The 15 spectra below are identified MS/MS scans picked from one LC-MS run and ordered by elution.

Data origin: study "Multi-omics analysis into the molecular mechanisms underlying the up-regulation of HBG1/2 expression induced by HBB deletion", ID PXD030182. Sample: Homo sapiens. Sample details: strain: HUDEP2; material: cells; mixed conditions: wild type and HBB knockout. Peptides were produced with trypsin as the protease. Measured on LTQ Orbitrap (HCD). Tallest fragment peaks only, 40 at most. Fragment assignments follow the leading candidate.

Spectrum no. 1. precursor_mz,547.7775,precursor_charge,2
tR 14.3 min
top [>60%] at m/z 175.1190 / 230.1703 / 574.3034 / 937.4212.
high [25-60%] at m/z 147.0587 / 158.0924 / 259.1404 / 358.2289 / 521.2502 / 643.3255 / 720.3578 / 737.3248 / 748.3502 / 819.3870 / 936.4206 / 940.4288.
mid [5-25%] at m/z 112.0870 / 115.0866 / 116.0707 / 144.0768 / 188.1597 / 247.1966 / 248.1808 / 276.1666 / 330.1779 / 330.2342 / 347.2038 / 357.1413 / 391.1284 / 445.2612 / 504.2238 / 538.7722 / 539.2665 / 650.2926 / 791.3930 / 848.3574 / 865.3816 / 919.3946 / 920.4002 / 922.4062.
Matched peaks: imm(R-NH3) at 112.0870, y1-NH3 at 158.0924, y1 at 175.1190, cleaved tag at 230.1703, y2-NH3 at 259.1404, y2 at 276.1666, y3-NH3 at 330.1779, a1 at 330.2342, y3 at 347.2038, b1 at 358.2289, int(SEC[+71.0371]) at 391.1284, b2 at 445.2612, y4-NH3 at 504.2238, y4 at 521.2502, precursor-H2O 2+ at 538.7722, precursor-NH3 2+ at 539.2665, b3 at 574.3034, y5 at 650.2926, a4 at 720.3578, y6 at 737.3248, b4 at 748.3502, a5 at 791.3930, b5 at 819.3870
ID: [+229.1629]-QSEC[+71.0371]ATR (0.90)

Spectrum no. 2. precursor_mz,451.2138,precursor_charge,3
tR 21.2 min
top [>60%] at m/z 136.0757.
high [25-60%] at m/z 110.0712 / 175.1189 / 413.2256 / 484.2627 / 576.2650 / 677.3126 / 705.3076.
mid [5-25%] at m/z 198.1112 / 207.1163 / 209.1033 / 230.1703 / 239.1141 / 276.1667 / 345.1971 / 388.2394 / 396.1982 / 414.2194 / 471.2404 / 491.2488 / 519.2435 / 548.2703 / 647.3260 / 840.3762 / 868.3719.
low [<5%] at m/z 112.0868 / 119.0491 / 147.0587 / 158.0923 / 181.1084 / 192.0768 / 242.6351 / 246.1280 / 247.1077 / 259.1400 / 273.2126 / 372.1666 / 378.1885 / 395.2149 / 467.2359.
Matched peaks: imm(H) at 110.0712, imm(R-NH3) at 112.0868, imm(Y) at 136.0757, y1-NH3 at 158.0923, y1 at 175.1189, int(AH-CO) at 181.1084, y3-H2O 2+ at 198.1112, y3 2+ at 207.1163, int(AH) at 209.1033, cleaved tag at 230.1703, int(HT) at 239.1141, y4 2+ at 242.6351, y2-NH3 at 259.1400, y2 at 276.1667, b1 at 345.1971, int(YAH) at 372.1666, y3-H2O at 395.2149, y3-NH3 at 396.1982, y3 at 413.2256, y4-NH3 at 467.2359, y4 at 484.2627, a2 at 491.2488, b2 at 519.2435, a3 at 548.2703, b3 at 576.2650, y5 at 647.3260, a4 at 677.3126, b4 at 705.3076, a5 at 840.3762, b5 at 868.3719
ID: [+229.1629]-DC[+71.0371]GEYAHTR (0.90)

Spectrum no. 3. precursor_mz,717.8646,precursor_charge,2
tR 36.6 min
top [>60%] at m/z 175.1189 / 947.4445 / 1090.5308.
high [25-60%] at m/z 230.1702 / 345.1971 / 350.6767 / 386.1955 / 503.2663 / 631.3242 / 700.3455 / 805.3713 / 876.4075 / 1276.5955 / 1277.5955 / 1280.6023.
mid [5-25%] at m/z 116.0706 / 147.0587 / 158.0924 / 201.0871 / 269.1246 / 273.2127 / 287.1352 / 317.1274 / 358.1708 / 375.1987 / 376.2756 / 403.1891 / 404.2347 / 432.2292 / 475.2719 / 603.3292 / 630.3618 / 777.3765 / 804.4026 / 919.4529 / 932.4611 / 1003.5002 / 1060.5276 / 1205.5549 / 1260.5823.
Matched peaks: y1-NH3 at 158.0924, y1 at 175.1189, int(AE) at 201.0871, cleaved tag at 230.1702, y2-NH3 at 287.1352, int(C[+71.0371]AA) at 317.1274, b1 at 345.1971, y3-NH3 at 358.1708, y3 at 375.1987, a2 at 404.2347, b2 at 432.2292, a3 at 475.2719, b3 at 503.2663, a4 at 603.3292, y6 at 630.3618, b4 at 631.3242, a5 at 777.3765, y7 at 804.4026, b5 at 805.3713, b6 at 876.4075, a7 at 919.4529, y8 at 932.4611, b7 at 947.4445, y9 at 1003.5002, b8 at 1060.5276, y10 at 1090.5308
ID: [+229.1629]-DSAQC[+71.0371]AAIAER (0.90)

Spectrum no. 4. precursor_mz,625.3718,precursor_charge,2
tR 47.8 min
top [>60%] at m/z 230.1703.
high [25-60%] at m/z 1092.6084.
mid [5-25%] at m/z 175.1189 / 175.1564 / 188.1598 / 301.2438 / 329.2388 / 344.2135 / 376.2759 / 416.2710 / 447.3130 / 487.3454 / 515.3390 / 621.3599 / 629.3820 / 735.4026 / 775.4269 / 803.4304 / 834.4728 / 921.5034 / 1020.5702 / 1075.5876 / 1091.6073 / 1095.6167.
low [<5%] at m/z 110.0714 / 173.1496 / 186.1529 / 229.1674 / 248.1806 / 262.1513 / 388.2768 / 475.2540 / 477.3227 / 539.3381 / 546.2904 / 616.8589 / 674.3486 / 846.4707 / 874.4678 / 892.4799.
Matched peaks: cleaved tag at 230.1703, a1 at 301.2438, b1 at 329.2388, y1 at 376.2759, a2 at 388.2768, b2 at 416.2710, y2 at 447.3130, a3 at 487.3454, b3 at 515.3390, precursor-NH3 2+ at 616.8589, y3 at 621.3599, b4 at 629.3820, y4 at 735.4026, b5 at 803.4304, y5 at 834.4728, a6 at 846.4707, b6 at 874.4678, y6 at 921.5034
ID: [+229.1629]-VSVNC[+71.0371]AK[+229.1629] (0.90)

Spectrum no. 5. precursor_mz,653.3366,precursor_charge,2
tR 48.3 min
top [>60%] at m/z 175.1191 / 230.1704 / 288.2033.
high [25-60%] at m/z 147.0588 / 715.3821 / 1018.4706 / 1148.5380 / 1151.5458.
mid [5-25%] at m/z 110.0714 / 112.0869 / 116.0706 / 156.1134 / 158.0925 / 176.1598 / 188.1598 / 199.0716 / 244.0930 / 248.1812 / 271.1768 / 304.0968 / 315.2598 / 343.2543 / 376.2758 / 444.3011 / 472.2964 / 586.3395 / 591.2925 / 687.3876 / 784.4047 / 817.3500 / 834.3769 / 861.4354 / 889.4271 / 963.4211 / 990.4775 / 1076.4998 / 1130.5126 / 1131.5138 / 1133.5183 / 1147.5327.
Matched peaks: imm(R-NH3) at 112.0869, y1-NH3 at 158.0925, y1 at 175.1191, cleaved tag at 230.1704, int(EN) at 244.0930, y2-NH3 at 271.1768, y2 at 288.2033, int(EC[+71.0371]) at 304.0968, a1 at 315.2598, b1 at 343.2543, a2 at 444.3011, b2 at 472.2964, b3 at 586.3395, y4 at 591.2925, a4 at 687.3876, b4 at 715.3821, y6-NH3 at 817.3500, y6 at 834.3769, a5 at 861.4354, b5 at 889.4271, y7 at 963.4211, a6 at 990.4775, b6 at 1018.4706
ID: [+229.1629]-LENEC[+71.0371]EIR (0.90)

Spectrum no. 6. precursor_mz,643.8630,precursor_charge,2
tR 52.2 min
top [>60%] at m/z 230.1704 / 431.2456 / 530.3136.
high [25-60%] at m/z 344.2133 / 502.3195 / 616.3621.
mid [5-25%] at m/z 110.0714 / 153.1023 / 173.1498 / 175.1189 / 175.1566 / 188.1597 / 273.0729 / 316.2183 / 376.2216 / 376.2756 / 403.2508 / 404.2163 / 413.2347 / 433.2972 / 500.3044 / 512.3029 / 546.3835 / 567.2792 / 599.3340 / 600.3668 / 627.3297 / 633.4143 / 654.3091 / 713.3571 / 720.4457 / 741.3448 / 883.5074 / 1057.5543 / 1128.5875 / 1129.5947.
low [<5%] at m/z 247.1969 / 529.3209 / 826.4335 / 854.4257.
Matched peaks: cleaved tag at 230.1704, a1 at 376.2216, y1 at 376.2756, b1 at 404.2163, y2 at 433.2972, y3 at 546.3835, b2 at 567.2792, y4 at 633.4143, b3 at 654.3091, y5 at 720.4457, b4 at 741.3448, a5 at 826.4335, b5 at 854.4257, y6 at 883.5074
ID: [+229.1629]-C[+71.0371]YSSIGK[+229.1629] (0.90)

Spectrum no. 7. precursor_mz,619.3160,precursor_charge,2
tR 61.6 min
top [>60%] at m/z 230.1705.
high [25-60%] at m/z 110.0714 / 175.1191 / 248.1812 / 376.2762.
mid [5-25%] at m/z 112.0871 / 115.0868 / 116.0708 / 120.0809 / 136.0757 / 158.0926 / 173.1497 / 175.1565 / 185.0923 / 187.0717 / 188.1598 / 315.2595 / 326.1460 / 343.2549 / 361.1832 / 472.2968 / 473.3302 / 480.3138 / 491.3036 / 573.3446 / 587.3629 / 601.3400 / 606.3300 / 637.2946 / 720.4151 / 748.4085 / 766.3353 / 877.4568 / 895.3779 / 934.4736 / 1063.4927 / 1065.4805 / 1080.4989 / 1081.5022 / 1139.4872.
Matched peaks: imm(R-NH3) at 112.0871, imm(F) at 120.0809, y1-NH3 at 158.0926, y1 at 175.1191, cleaved tag at 230.1705, a1 at 315.2595, b1 at 343.2549, y3 at 361.1832, b2 at 472.2968, a3 at 573.3446, b3 at 601.3400, y5 at 637.2946, a4 at 720.4151, b4 at 748.4085, y6 at 766.3353, b5 at 877.4568, y7 at 895.3779, b6 at 934.4736
ID: (+229.16)-LEEFEGER (0.99)
Mods: a TMT 6/10/11-plex tag on the N-terminus
Residues whose order the peaks leave open: none

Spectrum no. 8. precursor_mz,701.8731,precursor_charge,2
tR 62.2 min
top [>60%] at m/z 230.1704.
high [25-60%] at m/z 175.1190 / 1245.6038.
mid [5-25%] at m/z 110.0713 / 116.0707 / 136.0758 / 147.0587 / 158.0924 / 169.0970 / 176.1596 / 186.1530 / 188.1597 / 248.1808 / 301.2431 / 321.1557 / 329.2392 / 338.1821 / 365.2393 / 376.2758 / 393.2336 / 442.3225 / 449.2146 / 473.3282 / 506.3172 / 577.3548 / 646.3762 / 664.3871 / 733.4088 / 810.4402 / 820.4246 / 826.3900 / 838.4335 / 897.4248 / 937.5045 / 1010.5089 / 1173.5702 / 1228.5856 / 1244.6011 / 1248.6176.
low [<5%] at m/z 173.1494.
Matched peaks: imm(Y) at 136.0758, y1-NH3 at 158.0924, y1 at 175.1190, cleaved tag at 230.1704, y2-NH3 at 321.1557, y2 at 338.1821, a1 at 365.2393, b1 at 393.2336, y7 2+ at 449.2146, b2 at 506.3172, b3 at 577.3548, b4-H2O at 646.3762, b4 at 664.3871, a5 at 810.4402, b5-H2O at 820.4246, y6 at 826.3900, b5 at 838.4335, y7 at 897.4248, b6 at 937.5045, y8 at 1010.5089
ID: [+229.1629]-YLASC[+71.0371]VQYR (0.90)

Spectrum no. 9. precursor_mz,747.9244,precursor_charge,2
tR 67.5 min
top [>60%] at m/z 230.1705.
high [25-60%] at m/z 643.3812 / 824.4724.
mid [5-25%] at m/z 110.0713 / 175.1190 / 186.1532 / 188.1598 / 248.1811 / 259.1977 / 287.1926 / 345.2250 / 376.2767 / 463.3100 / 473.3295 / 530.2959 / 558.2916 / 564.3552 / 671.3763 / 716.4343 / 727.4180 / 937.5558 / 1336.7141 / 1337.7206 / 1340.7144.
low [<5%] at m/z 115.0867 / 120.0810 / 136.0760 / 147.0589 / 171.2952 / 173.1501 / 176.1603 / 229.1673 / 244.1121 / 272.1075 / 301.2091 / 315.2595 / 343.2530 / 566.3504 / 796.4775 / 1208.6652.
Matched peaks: imm(Y) at 136.0760, cleaved tag at 230.1705, a1 at 259.1977, b1 at 287.1926, y1 at 376.2767, y2 at 463.3100, a3 at 530.2959, b3 at 558.2916, y3 at 564.3552, a4 at 643.3812, b4 at 671.3763, y4 at 727.4180, y5 at 824.4724, y6 at 937.5558, y8 at 1208.6652
ID: [+229.1629]-GPC[+71.0371]LPYTSK[+229.1629] (0.90)

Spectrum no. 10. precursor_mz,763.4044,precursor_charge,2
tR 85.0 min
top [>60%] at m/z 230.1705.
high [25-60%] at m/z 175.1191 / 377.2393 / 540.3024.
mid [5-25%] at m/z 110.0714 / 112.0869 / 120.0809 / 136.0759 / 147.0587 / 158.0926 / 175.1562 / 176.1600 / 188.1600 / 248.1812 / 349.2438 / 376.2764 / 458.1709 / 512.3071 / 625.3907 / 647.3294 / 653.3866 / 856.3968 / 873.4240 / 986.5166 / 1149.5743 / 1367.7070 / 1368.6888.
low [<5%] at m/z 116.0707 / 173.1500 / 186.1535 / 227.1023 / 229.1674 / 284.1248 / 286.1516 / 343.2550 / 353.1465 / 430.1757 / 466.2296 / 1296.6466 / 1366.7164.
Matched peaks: imm(R-NH3) at 112.0869, imm(F) at 120.0809, imm(Y) at 136.0759, y1-NH3 at 158.0926, y1 at 175.1191, int(PE) at 227.1023, cleaved tag at 230.1705, int(PEG) at 284.1248, y2-NH3 at 286.1516, a1 at 349.2438, b1 at 377.2393, int(PEGC[+71.0371]) at 458.1709, a2 at 512.3071, b2 at 540.3024, a3 at 625.3907, y5 at 647.3294, b3 at 653.3866, y7-NH3 at 856.3968, y7 at 873.4240, y8 at 986.5166, y9 at 1149.5743
ID: [+229.1629]-FYIPEGC[+71.0371]IQR (0.90)

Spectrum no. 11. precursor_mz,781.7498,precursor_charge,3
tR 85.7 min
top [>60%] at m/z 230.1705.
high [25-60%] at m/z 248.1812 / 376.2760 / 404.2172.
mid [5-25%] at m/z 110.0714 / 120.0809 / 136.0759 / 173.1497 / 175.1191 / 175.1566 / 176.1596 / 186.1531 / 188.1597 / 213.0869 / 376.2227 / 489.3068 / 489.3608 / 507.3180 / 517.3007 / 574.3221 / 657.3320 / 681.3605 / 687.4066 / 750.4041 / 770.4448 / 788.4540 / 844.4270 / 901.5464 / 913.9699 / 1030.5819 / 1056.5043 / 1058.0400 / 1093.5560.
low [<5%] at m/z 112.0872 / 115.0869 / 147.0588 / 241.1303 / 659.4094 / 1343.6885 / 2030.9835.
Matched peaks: imm(R-NH3) at 112.0872, imm(Y) at 136.0759, int(PD) at 213.0869, cleaved tag at 230.1705, a1 at 376.2227, y1 at 376.2760, b1 at 404.2172, a2 at 489.3068, y2 at 507.3180, b2 at 517.3007, b3 at 574.3221, y8 2+ at 657.3320, a4 at 659.4094, y3 at 681.3605, b4 at 687.4066, b11 2+ at 750.4041, b5-H2O at 770.4448, b5 at 788.4540, y4 at 844.4270, b6 at 901.5464, y13 2+ at 913.9699, b7 at 1030.5819, y6 at 1056.5043
ID: [+229.1629]-C[+71.0371]IGITIETRPDYC[+71.0371]MK[+229.1629] (0.90)

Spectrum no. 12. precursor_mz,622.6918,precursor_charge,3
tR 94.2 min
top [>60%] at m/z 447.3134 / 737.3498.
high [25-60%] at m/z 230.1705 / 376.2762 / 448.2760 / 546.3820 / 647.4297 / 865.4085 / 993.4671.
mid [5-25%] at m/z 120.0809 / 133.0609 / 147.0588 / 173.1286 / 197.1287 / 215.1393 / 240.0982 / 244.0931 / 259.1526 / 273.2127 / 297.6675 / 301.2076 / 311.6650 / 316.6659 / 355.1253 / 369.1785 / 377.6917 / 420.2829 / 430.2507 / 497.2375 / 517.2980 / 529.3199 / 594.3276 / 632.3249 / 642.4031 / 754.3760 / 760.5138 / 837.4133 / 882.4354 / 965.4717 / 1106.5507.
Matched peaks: imm(F) at 120.0809, int(LT-H2O) at 197.1287, int(LT) at 215.1393, cleaved tag at 230.1705, int(DQ) at 244.0931, a1 at 273.2127, b1 at 301.2076, y1 at 376.2762, a2 at 420.2829, y2 at 447.3134, b2 at 448.2760, y3 at 546.3820, a3 at 594.3276, y4 at 647.4297, b4 at 737.3498, y5 at 760.5138, a5 at 837.4133, b5 at 865.4085, a6 at 965.4717, b6 at 993.4671, b7 at 1106.5507
ID: [+229.1629]-AFC[+71.0371]DQQLLTVAK[+229.1629] (0.90)

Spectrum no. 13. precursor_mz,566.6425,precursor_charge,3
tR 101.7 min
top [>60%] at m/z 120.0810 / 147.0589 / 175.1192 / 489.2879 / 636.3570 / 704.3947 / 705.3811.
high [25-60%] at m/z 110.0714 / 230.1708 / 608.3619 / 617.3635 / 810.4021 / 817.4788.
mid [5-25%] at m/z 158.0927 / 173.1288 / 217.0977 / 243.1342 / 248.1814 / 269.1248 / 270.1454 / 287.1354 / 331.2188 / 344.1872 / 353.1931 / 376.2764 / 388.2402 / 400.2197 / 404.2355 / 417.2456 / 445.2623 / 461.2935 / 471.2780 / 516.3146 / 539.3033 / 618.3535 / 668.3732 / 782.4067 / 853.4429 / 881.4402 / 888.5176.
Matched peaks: imm(F) at 120.0810, y1-NH3 at 158.0927, y1 at 175.1192, cleaved tag at 230.1708, int(LE) at 243.1342, y2-NH3 at 287.1354, b1 at 331.2188, y6-NH3 2+ at 344.1872, b2 at 388.2402, y3-NH3 at 400.2197, y3 at 417.2456, a3 at 461.2935, b3-H2O at 471.2780, b3 at 489.2879, y4 at 516.3146, a4 at 608.3619, y5 at 617.3635, b4 at 636.3570, y6 at 704.3947, a5 at 782.4067, b5 at 810.4021, y7 at 817.4788, a6 at 853.4429, b6 at 881.4402, y8 at 888.5176
ID: [+229.1629]-TGTFC[+71.0371]ALSTVLER (0.90)

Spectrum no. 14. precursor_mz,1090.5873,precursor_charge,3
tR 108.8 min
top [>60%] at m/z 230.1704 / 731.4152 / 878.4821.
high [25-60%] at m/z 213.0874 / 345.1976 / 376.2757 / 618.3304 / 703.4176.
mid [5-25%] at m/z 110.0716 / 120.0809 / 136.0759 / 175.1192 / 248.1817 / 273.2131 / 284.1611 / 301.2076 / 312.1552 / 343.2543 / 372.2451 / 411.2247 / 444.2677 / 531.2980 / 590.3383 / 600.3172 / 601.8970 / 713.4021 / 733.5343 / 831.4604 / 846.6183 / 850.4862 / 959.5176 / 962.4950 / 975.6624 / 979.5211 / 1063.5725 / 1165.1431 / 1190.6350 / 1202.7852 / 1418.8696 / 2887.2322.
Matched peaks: imm(F) at 120.0809, int(PD) at 213.0874, cleaved tag at 230.1704, int(PDV) at 312.1552, b1 at 345.1976, y1 at 376.2757, int(PDVV) at 411.2247, b2 at 444.2677, b3 at 531.2980, a4 at 590.3383, b4-H2O at 600.3172, y6 2+ at 601.8970, b4 at 618.3304, a5 at 703.4176, b5-H2O at 713.4021, b5 at 731.4152, y2 at 733.5343, y3 at 846.6183, a6 at 850.4862, b6 at 878.4821, y4 at 975.6624, y6 at 1202.7852, y8 at 1418.8696
ID: [+229.1629]-DVSSLFPDVVNC[+71.0371]M[+15.9949]QTDNLELK[+229.1629]K[+229.1629] (0.90)

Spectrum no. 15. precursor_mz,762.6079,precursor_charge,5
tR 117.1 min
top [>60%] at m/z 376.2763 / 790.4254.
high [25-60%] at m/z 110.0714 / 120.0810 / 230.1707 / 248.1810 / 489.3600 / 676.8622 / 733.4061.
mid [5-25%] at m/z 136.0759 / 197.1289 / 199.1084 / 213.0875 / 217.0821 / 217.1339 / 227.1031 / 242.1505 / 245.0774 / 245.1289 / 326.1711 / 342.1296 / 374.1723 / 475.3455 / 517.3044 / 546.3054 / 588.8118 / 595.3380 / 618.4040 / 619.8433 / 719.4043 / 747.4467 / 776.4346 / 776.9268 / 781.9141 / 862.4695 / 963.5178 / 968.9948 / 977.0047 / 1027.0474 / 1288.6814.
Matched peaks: imm(F) at 120.0810, imm(Y) at 136.0759, int(PE-CO) at 199.1084, int(DP) at 213.0875, int(TD) at 217.0821, int(PF-CO) at 217.1339, int(PE) at 227.1031, cleaved tag at 230.1707, int(LQ) at 242.1505, int(DE) at 245.0774, int(PF) at 245.1289, int(IDP) at 326.1711, int(DPE) at 342.1296, int(PFE) at 374.1723, y1 at 376.2763, y2 at 489.3600, b8 2+ at 546.3054, y3 at 618.4040, b9 2+ at 619.8433, b10 2+ at 676.8622, b11 2+ at 733.4061, y4 at 747.4467, b12-NH3 2+ at 781.9141, b12 2+ at 790.4254, y5 at 862.4695, y6 at 963.5178, b15 2+ at 977.0047, y9 at 1288.6814
ID: (+229.16)-LTRPGSSYFNLNPFEVLQIDPEVTDEEIK(+229.16) (0.90)
Mods: a TMT 6/10/11-plex tag on the N-terminus and a TMT 6/10/11-plex tag on K29
Residues whose order the peaks leave open: L1-Y8, P13-E15, V16-D20, P21-V23